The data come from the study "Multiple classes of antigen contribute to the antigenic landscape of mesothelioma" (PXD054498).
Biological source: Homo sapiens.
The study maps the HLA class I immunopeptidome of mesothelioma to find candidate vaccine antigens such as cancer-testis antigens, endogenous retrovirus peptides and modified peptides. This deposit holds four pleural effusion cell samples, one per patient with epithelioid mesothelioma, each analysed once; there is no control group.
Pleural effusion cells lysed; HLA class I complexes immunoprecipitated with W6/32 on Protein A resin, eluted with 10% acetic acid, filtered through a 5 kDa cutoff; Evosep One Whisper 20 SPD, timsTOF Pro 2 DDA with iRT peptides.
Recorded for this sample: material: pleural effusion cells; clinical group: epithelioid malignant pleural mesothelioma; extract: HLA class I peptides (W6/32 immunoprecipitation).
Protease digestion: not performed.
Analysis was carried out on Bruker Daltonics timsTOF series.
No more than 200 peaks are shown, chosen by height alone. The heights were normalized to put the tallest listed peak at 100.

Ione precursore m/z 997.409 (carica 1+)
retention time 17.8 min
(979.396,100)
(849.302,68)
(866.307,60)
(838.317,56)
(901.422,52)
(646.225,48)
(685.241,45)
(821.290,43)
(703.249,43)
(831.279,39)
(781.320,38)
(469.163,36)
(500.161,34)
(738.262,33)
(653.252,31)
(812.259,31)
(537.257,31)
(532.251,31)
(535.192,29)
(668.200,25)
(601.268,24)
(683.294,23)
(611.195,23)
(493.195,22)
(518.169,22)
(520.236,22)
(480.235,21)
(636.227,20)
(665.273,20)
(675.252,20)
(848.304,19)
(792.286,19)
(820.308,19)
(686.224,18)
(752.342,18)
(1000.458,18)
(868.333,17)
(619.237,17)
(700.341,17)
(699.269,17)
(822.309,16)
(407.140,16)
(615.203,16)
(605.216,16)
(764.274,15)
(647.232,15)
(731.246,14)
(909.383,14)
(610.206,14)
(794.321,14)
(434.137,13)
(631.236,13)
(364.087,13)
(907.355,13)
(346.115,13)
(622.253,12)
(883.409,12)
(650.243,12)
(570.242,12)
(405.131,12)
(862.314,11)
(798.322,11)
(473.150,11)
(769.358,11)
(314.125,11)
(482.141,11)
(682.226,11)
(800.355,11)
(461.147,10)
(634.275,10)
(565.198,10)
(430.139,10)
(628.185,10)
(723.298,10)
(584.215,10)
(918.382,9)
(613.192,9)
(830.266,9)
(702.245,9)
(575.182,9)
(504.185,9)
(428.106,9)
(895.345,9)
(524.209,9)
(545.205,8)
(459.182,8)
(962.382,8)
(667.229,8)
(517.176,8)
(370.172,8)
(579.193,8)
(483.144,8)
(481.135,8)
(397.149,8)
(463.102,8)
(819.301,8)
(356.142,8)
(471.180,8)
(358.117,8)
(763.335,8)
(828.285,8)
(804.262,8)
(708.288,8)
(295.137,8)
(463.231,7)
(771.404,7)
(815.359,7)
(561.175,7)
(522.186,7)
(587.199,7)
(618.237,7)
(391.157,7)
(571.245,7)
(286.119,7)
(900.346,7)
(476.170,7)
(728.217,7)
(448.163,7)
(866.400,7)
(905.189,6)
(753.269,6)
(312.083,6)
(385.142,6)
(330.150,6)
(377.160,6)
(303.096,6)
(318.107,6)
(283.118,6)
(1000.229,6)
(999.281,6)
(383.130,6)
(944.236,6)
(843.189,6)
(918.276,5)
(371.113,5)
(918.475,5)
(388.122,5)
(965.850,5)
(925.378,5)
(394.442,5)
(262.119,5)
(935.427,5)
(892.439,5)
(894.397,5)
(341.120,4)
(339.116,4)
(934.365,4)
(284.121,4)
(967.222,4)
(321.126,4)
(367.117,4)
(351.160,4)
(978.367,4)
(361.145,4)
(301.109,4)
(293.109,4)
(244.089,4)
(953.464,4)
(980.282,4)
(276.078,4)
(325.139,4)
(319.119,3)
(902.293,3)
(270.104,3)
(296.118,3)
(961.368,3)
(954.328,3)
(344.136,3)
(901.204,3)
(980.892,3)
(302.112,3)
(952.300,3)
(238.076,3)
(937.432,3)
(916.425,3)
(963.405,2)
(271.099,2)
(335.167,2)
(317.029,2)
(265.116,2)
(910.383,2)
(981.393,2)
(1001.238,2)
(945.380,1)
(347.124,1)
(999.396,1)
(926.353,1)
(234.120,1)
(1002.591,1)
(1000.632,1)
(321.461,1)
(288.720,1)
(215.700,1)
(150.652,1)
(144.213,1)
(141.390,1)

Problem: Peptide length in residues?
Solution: A total of 9 residues.

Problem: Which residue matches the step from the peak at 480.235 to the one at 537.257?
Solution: A difference of 57.022 is observed; it matches glycine (G), residue mass 57.021.

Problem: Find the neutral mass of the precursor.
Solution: M = (m/z − 1.00728) × 1 = 996.402 Da.

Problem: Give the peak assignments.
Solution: y4 = 480.235, y5 +G = 537.257, y7 +ED = 781.320, b3 +SEE = 346.115, b4 +D = 461.147, b5 +G = 518.169, b6 +Q = 646.225, b7 +G = 703.249, b8 +Y = 866.307, y5-NH3 = 520.236, y6-H2O = 634.275, y7-H2O = 763.335, b5-H2O = 500.161, b7-H2O = 685.241, b7-NH3 = 686.224, b8-H2O = 848.304, b8-NH3 = 849.302, a6 = 618.237, a7 = 675.252, a8 = 838.317, p-H2O = 979.396, DGQ internal = 301.109, b3 isotope = 347.124, b6 isotope = 647.232

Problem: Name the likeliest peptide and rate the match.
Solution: {"SEEDGQGYL": "99%"}

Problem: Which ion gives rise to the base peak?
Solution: m/z: 979.396 | Ion: p-H2O | Description: the whole peptide after loss of water